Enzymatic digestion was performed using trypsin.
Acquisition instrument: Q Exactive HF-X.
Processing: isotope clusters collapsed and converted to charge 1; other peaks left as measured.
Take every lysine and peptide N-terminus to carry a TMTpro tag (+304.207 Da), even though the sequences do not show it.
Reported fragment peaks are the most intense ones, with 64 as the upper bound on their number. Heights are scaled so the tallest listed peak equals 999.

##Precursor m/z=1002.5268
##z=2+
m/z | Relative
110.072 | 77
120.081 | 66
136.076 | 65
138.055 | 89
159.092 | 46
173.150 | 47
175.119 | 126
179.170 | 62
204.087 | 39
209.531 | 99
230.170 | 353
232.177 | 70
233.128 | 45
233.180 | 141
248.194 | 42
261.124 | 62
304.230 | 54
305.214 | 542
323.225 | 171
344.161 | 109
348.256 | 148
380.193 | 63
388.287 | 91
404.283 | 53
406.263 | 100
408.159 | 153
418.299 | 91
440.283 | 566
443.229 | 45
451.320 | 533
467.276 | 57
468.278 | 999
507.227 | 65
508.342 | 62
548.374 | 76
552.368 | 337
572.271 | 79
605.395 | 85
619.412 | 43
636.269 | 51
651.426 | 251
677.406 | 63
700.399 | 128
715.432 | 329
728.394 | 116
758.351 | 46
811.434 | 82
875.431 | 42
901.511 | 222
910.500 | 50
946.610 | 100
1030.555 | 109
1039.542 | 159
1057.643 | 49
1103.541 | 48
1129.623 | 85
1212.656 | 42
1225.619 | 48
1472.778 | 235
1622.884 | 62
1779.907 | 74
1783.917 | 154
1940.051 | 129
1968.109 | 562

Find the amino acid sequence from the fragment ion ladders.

A neutral mass of 2003.039 Da follows from the precursor at m/z 1002.5268 with charge 2+.

Series: y; read from: C-terminus; start: water plus a proton (19.018):
y1 451.320: +432.302 = K(+304.21)
y2 552.368: +101.048 = T
y3 715.432: +163.064 = Y
y4 901.511: +186.079 = W
y5 1030.555: +129.044 = E
y6 1129.623: +99.068 = V
Difference between MH+ and the last y ion: 874.42 = a gap, not read here

b-ion series, N-terminus onward, starting at 1.007 (a proton):
b1 468.278: +467.271 = Y with the terminal +304.21
b3 728.394: +260.116 = tentatively L/I + M(+15.99), or P + Y, order unknown
b4 875.431: +147.037 = M(+15.99)
b6 1103.541: +228.110 = tentatively D + L/I, or E + V, or M + P, order unknown

That gives Y<gap 260.116>M(ox)VEWYTK; these steps do not settle the rest.

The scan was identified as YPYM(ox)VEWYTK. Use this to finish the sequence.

PY weighs 260.116, for the gap of 260.116.
Calculated mass 2003.036 Da; observed 2003.039 Da.

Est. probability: 0.99
What each peak is:
immonium Y 136.076
immonium W 159.092
cleaved tag 305.214
int. PYM(ox) 408.159
a(1) 440.283
y(1) 451.320
b(1) 468.278
int. PYM(ox)V 507.227
y(2) 552.368
int. PYM(ox)VE 636.269
a(3) 700.399
y(3) 715.432
b(3) 728.394
b(4)-CH4SO 811.434
b(4) 875.431
y(4) 901.511
b(5)-CH4SO 910.500
y(5) 1030.555
b(6)-CH4SO 1039.542
b(6) 1103.541
y(6) 1129.623
y(7)-CH4SO 1212.656
b(7)-CH4SO 1225.619
y(9)-CH4SO 1472.778